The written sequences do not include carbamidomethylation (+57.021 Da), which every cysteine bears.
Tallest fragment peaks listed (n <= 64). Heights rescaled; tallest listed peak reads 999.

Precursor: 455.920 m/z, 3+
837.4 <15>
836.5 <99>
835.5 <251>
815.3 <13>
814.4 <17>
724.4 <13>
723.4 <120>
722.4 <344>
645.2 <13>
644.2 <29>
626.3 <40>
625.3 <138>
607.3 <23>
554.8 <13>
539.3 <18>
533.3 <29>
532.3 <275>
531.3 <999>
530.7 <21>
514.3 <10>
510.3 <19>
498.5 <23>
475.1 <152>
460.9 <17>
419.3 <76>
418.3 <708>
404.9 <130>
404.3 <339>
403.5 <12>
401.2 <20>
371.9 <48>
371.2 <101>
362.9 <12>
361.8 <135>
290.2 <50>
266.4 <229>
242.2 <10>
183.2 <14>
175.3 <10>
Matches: {"NAAVSDSGK(+6)YTIK(+6)": 0.55}
Observed mass: 1364.738 Da
Fragment matches:
ion	m/z
y2	266.4
y7++	404.3
y12+++	418.3
y4	530.7
b12++	607.3

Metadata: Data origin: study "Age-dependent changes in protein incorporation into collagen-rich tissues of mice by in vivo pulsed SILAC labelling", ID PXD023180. Taxonomy: Mus musculus. Recorded for this sample: treatment: pulsed SILAC heavy lysine diet. enzyme=trypsin. Peptide fragmentation: CID. Expect fragment mass errors of up to 0.5 m/z.